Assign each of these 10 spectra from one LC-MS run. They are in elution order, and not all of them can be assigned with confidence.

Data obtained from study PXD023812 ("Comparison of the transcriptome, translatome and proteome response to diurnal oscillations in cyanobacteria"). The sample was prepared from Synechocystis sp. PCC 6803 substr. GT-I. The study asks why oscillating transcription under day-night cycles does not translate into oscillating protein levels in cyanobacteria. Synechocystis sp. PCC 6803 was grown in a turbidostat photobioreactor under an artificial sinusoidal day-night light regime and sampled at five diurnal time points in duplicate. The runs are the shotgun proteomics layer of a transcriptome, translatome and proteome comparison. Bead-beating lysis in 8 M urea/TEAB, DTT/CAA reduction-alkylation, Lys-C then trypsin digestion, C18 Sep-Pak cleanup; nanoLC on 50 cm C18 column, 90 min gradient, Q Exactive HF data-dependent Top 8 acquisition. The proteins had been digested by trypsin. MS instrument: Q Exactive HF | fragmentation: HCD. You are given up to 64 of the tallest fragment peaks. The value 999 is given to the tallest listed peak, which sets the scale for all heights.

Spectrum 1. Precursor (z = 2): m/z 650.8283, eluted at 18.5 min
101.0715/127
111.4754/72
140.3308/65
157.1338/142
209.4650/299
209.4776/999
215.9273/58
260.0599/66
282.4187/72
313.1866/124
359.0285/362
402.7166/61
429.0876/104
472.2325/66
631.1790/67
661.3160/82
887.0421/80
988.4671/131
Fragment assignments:
  157.1338 a2
  988.4671 y9
  101.0715 imm(Q)
  313.1866 b3
  661.3160 y6
Proposed peptide: AIQAQQDAEQAK
Assignment confidence: about even, 60%
Alternative assignments: anything else [about even, 40%]
Measured neutral mass: 1299.642 Da

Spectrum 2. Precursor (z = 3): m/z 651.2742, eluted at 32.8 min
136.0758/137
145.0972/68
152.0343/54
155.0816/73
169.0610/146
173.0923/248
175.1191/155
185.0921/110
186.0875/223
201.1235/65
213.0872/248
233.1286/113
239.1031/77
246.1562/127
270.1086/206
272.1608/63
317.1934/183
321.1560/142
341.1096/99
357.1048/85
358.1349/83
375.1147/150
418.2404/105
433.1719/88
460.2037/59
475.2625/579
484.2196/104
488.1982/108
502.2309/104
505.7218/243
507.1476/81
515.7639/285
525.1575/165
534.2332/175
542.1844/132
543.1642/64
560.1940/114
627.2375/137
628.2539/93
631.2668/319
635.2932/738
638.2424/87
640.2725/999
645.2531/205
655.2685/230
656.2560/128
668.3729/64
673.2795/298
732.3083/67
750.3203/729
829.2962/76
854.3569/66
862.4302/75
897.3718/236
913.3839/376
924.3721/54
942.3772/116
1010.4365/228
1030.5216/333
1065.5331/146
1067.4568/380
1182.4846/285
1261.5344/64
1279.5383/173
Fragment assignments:
  640.2725 y12^2+
  635.2932 y6
  750.3203 y7
  475.2625 y5
  1067.4568 y10
  913.3839 y8
  631.2668 y12-18^2+
  673.2795 b7
  1182.4846 y11
  173.0923 internal TA
  213.0872 internal PD
  505.7218 y9^2+
  655.2685 b7-18
  1010.4365 y9
  186.0875 b2
  270.1086 internal PDG
  645.2531 internal PDGPYD
  317.1934 y3
  534.2332 y10^2+
  1279.5383 y12
  175.1191 y1
  375.1147 internal GDSD
  169.0610 b2-17
  136.0758 imm(Y)
  542.1844 b6-18
  656.2560 b7-17
  246.1562 y2
  942.3772 b10
  560.1940 b6
  185.0921 internal PD-28
  418.2404 y4
  341.1096 b4-17
  433.1719 internal DGPY
  358.1349 b4
  155.0816 internal GP
  145.0972 internal TA-28
  732.3083 y7-18
  543.1642 b6-17
  1261.5344 y12-18
  924.3721 b10-18
Proposed peptide: GQGDSDIPDGPYDC(+57.02)GTAAR
Assignment confidence: almost certain, 99%
Bond coverage: 15 of 18 | Measured neutral mass: 1950.801 Da

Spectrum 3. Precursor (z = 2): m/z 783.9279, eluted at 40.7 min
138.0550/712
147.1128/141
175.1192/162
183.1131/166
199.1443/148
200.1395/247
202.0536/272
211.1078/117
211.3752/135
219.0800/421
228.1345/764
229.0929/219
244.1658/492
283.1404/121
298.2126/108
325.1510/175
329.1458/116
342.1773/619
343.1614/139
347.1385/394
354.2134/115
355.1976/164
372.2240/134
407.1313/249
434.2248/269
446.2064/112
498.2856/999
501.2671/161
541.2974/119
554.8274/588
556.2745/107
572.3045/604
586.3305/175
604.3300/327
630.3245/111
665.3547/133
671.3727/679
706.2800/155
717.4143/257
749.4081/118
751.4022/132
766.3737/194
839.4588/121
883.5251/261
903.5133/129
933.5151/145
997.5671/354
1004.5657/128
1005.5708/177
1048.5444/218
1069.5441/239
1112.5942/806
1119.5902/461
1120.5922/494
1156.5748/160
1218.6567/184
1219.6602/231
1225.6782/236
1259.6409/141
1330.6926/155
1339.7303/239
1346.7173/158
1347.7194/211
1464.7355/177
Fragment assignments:
  1112.5942 y10
  228.1345 b2
  671.3727 y6
  342.1773 b3
  572.3045 y5
  244.1658 y2
  997.5671 y9
  883.5251 y8
  200.1395 a2
  1339.7303 y12
  1225.6782 y11
  766.3737 b7-17
  325.1510 b3-17
  355.1976 y3-17
  501.2671 y4
  147.1128 y1
  343.1614 internal NLD
  372.2240 y3
  211.1078 b2-17
  329.1458 internal DNV
  354.2134 y3-18
Proposed peptide: INNLDNVIVAEQPK
Assignment confidence: almost certain, 99%
Bond coverage: 11 of 13 | Measured neutral mass: 1565.841 Da
Probably mixed in: AM(+15.99)QVDTSVLGLSAEK/2 at m/z 782.90, with b2 219.0800, b3 347.1385, y4 434.2248, b4 446.2064, y6 604.3300, y7 717.4143, y9 903.5133, y10 1004.5657, y11 1119.5902, y12 1218.6567, y13 1346.7173

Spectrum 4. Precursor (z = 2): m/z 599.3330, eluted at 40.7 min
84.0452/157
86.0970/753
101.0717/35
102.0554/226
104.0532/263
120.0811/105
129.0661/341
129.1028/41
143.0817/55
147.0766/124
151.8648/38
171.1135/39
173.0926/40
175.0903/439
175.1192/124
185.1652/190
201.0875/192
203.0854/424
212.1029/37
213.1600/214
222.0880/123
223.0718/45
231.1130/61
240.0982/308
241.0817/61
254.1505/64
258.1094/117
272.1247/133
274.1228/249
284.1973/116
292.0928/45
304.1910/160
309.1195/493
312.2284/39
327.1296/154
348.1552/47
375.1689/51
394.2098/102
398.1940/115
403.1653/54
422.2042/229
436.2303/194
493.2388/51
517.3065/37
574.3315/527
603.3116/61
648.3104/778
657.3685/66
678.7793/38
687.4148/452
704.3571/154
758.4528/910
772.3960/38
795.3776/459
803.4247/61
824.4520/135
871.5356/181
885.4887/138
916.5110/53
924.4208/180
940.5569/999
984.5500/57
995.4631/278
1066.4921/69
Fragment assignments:
  758.4528 y7
  86.0970 imm(L/I)
  574.3315 y5
  309.1195 b3-18
  422.2042 b4-18
  871.5356 y8
  327.1296 b3
  272.1247 internal SPS
  175.1192 y1
  212.1029 b2
Proposed peptide: NPDLLAKSPSR
Assignment confidence: about even, 60%
Alternative assignments: NPDLALKSPSR [less likely, 35%]
Two adjacent residues could be the other way round.
Measured neutral mass: 1196.651 Da
Probably mixed in: MAAEFPDNFR/2 at m/z 599.27, with b2 203.0854, b3 274.1228, b4 403.1653, y3 436.2303, y5 648.3104, y6 795.3776, y7 924.4208, y8 995.4631, y9 1066.4921

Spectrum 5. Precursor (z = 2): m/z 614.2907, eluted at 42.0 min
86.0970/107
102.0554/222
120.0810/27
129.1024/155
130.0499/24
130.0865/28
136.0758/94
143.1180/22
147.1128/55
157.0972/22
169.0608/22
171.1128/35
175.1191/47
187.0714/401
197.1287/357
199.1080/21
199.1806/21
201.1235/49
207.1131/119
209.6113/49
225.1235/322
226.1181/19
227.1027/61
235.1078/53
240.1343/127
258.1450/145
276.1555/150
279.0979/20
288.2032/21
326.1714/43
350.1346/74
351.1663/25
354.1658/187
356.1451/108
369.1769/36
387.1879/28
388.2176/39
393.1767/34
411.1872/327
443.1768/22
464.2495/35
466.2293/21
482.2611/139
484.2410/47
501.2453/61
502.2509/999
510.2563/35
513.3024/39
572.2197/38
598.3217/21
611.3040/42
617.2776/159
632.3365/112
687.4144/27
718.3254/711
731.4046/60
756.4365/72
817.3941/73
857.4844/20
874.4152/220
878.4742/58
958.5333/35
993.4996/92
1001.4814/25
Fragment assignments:
  502.2509 y4
  718.3254 y6
  187.0714 internal EG
  197.1287 a2
  411.1872 b4
  225.1235 b2
  102.0554 imm(E)
  874.4152 y8
  354.1658 b3
  617.2776 y5
  129.1024 y1-18
  276.1555 y2
  258.1450 y2-18
  482.2611 a5
  207.1131 b2-18
  356.1451 internal PEE
  86.0970 imm(L/I)
  817.3941 y7
  227.1027 internal PE
  147.1128 y1
  201.1235 internal VT
  484.2410 y4-18
  326.1714 a3
  611.3040 b6
  510.2563 b5
  393.1767 b4-18
  387.1879 y3-18
  130.0865 y1-17
  443.1768 internal TDPE
  157.0972 internal GV
  169.0608 internal EG-18
  199.1080 internal PE-28
Proposed peptide: (-17.03)-QLEGVTDPEEK
Assignment confidence: almost certain, 99%
Bond coverage: 8 of 10 | Measured neutral mass: 1226.567 Da
Probably mixed in: AYDFVSQELR/2 at m/z 614.30, with y1 175.1191, b2 235.1078, y2 288.2032, b3 350.1346, y5 632.3365, y6 731.4046, y7 878.4742, y8 993.4996

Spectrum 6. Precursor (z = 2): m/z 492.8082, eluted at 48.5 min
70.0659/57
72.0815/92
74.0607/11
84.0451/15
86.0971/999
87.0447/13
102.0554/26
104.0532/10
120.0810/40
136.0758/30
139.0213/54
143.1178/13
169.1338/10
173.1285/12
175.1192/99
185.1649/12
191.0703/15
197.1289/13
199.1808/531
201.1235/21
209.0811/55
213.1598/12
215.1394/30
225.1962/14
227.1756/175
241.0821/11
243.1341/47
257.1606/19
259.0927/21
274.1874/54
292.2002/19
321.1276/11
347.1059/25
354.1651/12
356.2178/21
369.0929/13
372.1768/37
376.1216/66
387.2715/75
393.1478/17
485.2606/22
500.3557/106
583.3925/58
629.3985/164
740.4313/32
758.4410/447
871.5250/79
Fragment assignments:
  86.0971 imm(L/I)
  199.1808 a2
  758.4410 y6
  227.1756 b2
  629.3985 y5
  500.3557 y4
  175.1192 y1
  72.0815 imm(V)
  871.5250 y7
  387.2715 y3
  274.1874 y2
  243.1341 internal LE
  372.1768 internal LEE
  740.4313 y6-18
  215.1394 internal LE-28
  102.0554 imm(E)
  485.2606 b4
  356.2178 b3
  259.0927 internal EE
  257.1606 y2-17
  84.0451 imm(E-18)
  354.1651 internal LEE-18
  213.1598 internal IV
  185.1649 internal IV-28
  241.0821 internal EE-18
Proposed peptide: LLEELIVR
Assignment confidence: almost certain, 99%
Bond coverage: 7 of 7 | Measured neutral mass: 983.602 Da

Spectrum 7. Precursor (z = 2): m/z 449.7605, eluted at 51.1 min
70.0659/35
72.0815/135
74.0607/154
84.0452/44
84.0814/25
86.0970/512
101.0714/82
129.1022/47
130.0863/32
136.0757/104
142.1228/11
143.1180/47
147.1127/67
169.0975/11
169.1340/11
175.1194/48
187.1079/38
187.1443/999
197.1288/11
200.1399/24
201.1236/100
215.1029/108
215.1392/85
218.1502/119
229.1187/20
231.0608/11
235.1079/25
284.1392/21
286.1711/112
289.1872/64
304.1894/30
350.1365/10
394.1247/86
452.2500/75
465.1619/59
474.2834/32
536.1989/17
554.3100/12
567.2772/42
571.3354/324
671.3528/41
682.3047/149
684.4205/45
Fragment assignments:
  86.0970 imm(L/I)
  571.3354 y4
  72.0815 imm(V)
  286.1711 y4^2+
  215.1029 b2
  175.1194 y1
  684.4205 y5
  187.1079 a2
  70.0659 imm(P)
  474.2834 y3
  554.3100 y4-17
Proposed peptide: VDIPWIR
Assignment confidence: almost certain, 98%
Bond coverage: 4 of 6 | Measured neutral mass: 897.506 Da

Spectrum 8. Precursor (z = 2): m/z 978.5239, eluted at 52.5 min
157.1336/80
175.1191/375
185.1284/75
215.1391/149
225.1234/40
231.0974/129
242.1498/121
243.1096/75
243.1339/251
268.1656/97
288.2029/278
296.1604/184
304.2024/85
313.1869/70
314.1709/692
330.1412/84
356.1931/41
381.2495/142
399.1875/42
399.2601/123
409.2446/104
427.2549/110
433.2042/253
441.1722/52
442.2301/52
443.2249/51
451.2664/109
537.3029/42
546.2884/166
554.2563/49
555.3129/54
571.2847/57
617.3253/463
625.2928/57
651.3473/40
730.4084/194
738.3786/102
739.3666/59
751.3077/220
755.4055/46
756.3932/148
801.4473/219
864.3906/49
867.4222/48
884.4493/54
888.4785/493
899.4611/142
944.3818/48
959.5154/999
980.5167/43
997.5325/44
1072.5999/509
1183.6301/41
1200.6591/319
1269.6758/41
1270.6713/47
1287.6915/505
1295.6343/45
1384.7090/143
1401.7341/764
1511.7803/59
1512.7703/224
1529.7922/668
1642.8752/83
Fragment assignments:
  959.5154 y9
  1401.7341 y13
  314.1709 b3
  1529.7922 y14
  1072.5999 y10
  1287.6915 y12
  888.4785 y8
  617.3253 y5
  175.1191 y1
  1200.6591 y11
  433.2042 y3
  243.1339 b2
  1512.7703 y14-17
  801.4473 y7
  730.4084 y6
  296.1604 b3-18
  546.2884 y4
  215.1391 a2
  756.3932 b7
  1384.7090 y13-17
  399.2601 a4
  242.1498 internal IQ
  427.2549 b4
  409.2446 b4-18
  738.3786 b7-18
  330.1412 internal QNS
  1642.8752 y15
  157.1336 internal LA-28
  185.1284 internal LA
  243.1096 internal QN
  313.1869 internal AIQ
  739.3666 b7-17
  1511.7803 y14-18
  884.4493 b8
  555.3129 b5
  443.2249 internal IQNS
  867.4222 b8-17
  1270.6713 y12-17
  997.5325 b9
  537.3029 b5-18
  356.1931 internal IQN
  1269.6758 y12-18
  1183.6301 y11-17
  225.1234 b2-18
  651.3473 b6-18
Proposed peptide: ELAIQNSQIASAIALEER
Assignment confidence: almost certain, 99%
Bond coverage: 15 of 17 | Measured neutral mass: 1955.033 Da

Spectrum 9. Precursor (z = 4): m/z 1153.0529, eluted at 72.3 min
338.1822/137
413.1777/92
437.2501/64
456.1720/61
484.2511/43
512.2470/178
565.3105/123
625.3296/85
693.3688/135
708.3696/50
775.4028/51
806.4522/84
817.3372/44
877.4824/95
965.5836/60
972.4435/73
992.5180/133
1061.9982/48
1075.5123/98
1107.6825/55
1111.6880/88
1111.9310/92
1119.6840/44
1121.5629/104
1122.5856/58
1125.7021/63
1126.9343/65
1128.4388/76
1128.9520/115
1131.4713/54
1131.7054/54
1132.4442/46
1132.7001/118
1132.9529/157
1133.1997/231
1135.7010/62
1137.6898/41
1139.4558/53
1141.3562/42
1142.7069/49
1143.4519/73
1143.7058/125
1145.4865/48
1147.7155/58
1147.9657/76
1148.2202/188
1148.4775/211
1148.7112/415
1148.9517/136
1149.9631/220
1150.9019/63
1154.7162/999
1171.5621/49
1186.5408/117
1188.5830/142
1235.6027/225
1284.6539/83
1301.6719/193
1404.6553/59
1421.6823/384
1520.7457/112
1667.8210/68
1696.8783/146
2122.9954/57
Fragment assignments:
  1421.6823 y11
  1235.6027 y10
  1301.6719 b12
  512.2470 internal PSNNV
  1188.5830 b11
  338.1822 y2
  693.3688 y5
  992.5180 y8
  565.3105 y4
  1520.7457 y12
  1121.5629 y9
  1075.5123 b10
  877.4824 y7
  413.1777 internal PSNN
  625.3296 internal PSNNVL
  806.4522 y6
  1284.6539 b12-17
  1667.8210 y13
  437.2501 y3
  456.1720 internal PDNE
  1404.6553 y11-17
  2122.9954 y17
  775.4028 b7
  1171.5621 b11-17
  1061.9982 y17^2+
Proposed peptide: IFSAEVQGNELIPSNNVLTMDVDPDNEFVWNEDALQQVYR
Assignment confidence: highly likely, 90%
Bond coverage: 17 of 39 | Measured neutral mass: 4608.182 Da

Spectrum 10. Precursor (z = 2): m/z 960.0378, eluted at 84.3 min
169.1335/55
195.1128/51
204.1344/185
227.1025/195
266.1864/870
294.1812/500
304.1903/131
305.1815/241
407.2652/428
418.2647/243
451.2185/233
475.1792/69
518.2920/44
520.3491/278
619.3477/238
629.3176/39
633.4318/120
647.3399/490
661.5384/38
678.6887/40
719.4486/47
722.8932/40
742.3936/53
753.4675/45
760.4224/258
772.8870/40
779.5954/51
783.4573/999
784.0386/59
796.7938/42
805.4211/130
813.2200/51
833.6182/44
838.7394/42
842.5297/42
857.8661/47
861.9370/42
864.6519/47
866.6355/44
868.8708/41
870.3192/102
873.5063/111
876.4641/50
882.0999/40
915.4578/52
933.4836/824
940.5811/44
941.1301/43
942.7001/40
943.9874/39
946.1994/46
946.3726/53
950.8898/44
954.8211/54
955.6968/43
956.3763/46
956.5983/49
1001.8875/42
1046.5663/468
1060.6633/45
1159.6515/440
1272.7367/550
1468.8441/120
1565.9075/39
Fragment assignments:
  783.4573 y15^2+
  933.4836 y9
  1272.7367 y12
  294.1812 internal PPV
  647.3399 b6
  1046.5663 y10
  1159.6515 y11
  407.2652 internal PPVL
  520.3491 internal PPVLL
  760.4224 b7
  418.2647 y4
  305.1815 y3
  619.3477 a6
  451.2185 b4
  227.1025 internal EP
  204.1344 y2
  805.4211 y7
  633.4318 internal PPVLLI
  1468.8441 y14
  873.5063 b8
  195.1128 internal PP
  876.4641 y8
  1565.9075 y15
Proposed peptide: (-17.03)-QLEPPVLLIGAC(+57.02)NILTGK
Assignment confidence: almost certain, 99%
Bond coverage: 11 of 17 | Measured neutral mass: 1918.061 Da